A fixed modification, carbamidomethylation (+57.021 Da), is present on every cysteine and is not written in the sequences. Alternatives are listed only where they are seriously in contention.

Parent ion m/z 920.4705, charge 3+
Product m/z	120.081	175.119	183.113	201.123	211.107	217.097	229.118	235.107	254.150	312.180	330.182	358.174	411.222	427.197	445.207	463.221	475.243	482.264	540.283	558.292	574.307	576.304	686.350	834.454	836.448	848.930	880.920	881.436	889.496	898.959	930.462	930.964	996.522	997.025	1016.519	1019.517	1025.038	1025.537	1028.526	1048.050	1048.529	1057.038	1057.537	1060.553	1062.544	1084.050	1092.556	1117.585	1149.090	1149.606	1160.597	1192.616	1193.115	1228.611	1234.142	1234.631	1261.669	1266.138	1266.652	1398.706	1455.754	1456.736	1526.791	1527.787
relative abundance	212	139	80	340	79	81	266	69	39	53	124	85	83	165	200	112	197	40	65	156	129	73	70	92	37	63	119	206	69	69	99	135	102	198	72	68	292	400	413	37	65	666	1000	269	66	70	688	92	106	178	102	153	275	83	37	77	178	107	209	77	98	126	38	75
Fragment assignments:
y_1 +R: 175.119
y_2 +H: 312.180
y_3 +Y: 475.243
y_4 +V: 574.307
y_6 +FI: 834.454
y_10: 1261.669
y_11 +H: 1398.706
y_12 +G: 1455.754
y_13 +A: 1526.791
y_15++ +SM[Oxidation]: 880.920
y_16++ +V: 930.462
y_18++ +PV: 1028.526
y_19++ +G: 1057.038
y_20++ +A: 1092.556
y_21++ +L: 1149.090
y_22++ +S: 1192.616
y_23++ +F: 1266.138
b_2 +EV: 229.118
b_4 +FS: 463.221
b_5 +L: 576.304
y_15-CH4SO++: 848.930
y_18-CH4SO++: 996.522
y_18-H2O++: 1019.517
y_19-CH4SO++: 1025.038
y_19-NH3++: 1048.529
y_20-CH4SO++: 1060.553
y_20-NH3++: 1084.050
y_23-CH4SO++: 1234.142
b_2-H2O: 211.107
b_3-H2O: 358.174
b_4-H2O: 445.207
b_5-H2O: 558.292
b_7-H2O: 686.350
a_2: 201.123
int. FS-H2O: 217.097
int. FS: 235.107
int. GPV: 254.150
F immonium: 120.081
y_16++ M+1: 930.964
y_18-CH4SO++ M+1: 997.025
y_19-CH4SO++ M+1: 1025.537
y_19++ M+1: 1057.537
y_22++ M+1: 1193.115
Sequence: EVFSLAGPVVSM[Oxidation]AGHGEQLFIVYHR (0.99)
PTMs: oxidation on M12 | Elemental formula: C126H191N33O35S | Calculated mass: 2758.3901 Da | Precursor mass error: -0.2 ppm | Share of listed intensity explained: 80% | From protein: WD repeat and HMG-box DNA-binding protein 1 (WDHD1, O75717) | Protein positions: 565-589 | Taxon: Homo sapiens | Measured neutral mass: 2758.390 Da | Residues whose order the peaks leave open: E1-V2, P8-V9, S11-M12, G16-L19, F20-I21

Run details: Sample source (organism): Homo sapiens. Conditions of this sample: run type: fraction series; strain: HEK293; material: cells; dose: 250 µg peptide; fraction: 04. Protein digestion was performed with trypsin. Precursor fragmentation: HCD.